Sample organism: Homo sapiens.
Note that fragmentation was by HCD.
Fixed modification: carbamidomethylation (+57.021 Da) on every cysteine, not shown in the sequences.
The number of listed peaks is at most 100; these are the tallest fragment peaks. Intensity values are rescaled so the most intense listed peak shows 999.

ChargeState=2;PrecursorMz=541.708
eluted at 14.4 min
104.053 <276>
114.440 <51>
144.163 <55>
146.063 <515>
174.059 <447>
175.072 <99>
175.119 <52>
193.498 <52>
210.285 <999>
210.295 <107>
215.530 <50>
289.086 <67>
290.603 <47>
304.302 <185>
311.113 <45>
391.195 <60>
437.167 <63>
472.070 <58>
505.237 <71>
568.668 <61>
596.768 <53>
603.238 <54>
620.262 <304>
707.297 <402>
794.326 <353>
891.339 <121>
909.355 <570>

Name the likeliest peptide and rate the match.
1. [+42.0106]-MDSSDNSER, high, 99%

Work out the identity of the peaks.
- 104.053: immonium M
- 146.063: a_1
- 174.059: b_1
- 175.072: internal SS
- 175.119: y_1
- 289.086: b_2
- 391.195: y_3
- 505.237: y_4
- 603.238: y_5-NH3
- 620.262: y_5
- 707.297: y_6
- 794.326: y_7
- 891.339: y_8-H2O
- 909.355: y_8

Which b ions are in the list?
b1 and b2.

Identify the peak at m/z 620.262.
For m/z 620.262, the assignment is y_5: the last 5 residues (DNSER), charge 1+.

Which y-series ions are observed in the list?
y1, y3, y4, y5, y6, y7 and y8.